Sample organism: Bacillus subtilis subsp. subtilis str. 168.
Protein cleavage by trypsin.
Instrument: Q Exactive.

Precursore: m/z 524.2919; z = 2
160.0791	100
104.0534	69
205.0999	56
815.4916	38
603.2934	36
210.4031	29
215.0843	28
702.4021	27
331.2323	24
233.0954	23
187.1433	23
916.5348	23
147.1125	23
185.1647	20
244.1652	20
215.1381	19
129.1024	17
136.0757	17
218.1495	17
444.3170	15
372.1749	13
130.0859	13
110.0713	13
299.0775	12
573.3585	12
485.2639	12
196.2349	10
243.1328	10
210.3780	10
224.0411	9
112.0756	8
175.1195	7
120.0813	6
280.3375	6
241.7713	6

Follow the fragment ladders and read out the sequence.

With m/z 524.2919 and charge 2+, the precursor has a neutral mass of 1046.569 Da.

Series: y; read from: C-terminus; start: water plus a proton (19.018):
y1 147.1125: +128.0947 = K
y2 218.1495: +71.0370 = A
y3 331.2323: +113.0828 = L/I
y4 444.3170: +113.0847 = L/I
y5 573.3585: +129.0415 = E
y6 702.4021: +129.0436 = E
y7 815.4916: +113.0895 = L/I
y8 916.5348: +101.0432 = T
Last y -> MH+ (whole peptide): 131.04 = M

Peptide: MTLEEILAK | calculated mass: 1046.568 Da. Caveat: nothing in these steps tells L from I.

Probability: 99%
What each peak is:
m/z 147.1125: y1
m/z 218.1495: y2
m/z 331.2323: y3
m/z 444.3170: y4
m/z 573.3585: y5
m/z 702.4021: y6
m/z 815.4916: y7
m/z 916.5348: y8
m/z 233.0954: b2
m/z 129.1024: y1-18
m/z 130.0859: y1-17
m/z 215.0843: b2-18
m/z 205.0999: a2
m/z 187.1433: internal-TL-28
m/z 215.1381: internal-TL
m/z 243.1328: internal-LE
m/z 372.1749: internal-LEE
m/z 104.0534: Imm-M